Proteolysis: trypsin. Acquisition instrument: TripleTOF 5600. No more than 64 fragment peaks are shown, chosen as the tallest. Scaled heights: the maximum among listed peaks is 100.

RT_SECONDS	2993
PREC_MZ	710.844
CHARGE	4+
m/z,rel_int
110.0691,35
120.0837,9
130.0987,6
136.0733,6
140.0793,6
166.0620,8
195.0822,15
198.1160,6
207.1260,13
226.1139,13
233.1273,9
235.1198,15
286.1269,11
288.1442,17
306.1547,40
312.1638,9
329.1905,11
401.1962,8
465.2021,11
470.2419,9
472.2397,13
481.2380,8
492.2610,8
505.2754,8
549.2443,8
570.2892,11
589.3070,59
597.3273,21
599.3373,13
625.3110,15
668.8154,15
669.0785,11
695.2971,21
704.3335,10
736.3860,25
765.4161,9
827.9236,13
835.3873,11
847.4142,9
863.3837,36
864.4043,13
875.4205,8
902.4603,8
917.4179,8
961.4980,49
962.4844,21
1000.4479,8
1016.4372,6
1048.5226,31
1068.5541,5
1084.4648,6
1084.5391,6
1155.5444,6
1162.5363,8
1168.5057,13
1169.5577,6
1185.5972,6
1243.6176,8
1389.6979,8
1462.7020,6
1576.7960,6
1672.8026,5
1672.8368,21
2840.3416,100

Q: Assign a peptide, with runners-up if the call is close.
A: APHPS[+79.9663]PPVPHAPLGYGHSPQFPYPGR
ID confidence: confident
Other possibilities: none

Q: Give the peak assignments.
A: y3 at 329.19, y4 at 492.26, y5 at 589.31, y6 at 736.39, y8 at 961.50, y9 at 1048.52, y10 at 1185.60, y13 at 1462.70, y15 at 1672.84, b3 at 306.15, b8 at 863.38, b10++ at 549.24, y3-NH3 at 312.16, y7-NH3 at 847.41, y15-H2O++ at 827.92, b3-H2O at 288.14, b5-H3PO4 at 472.24, b8-H3PO4 at 765.42, a8 at 835.39, internal PH-CO at 207.13, internal PH at 235.12, internal PQFP at 470.24, internal PPVPHA at 599.34, internal PLGYGH at 625.31, immonium H at 110.07, immonium F at 120.08, immonium Y at 136.07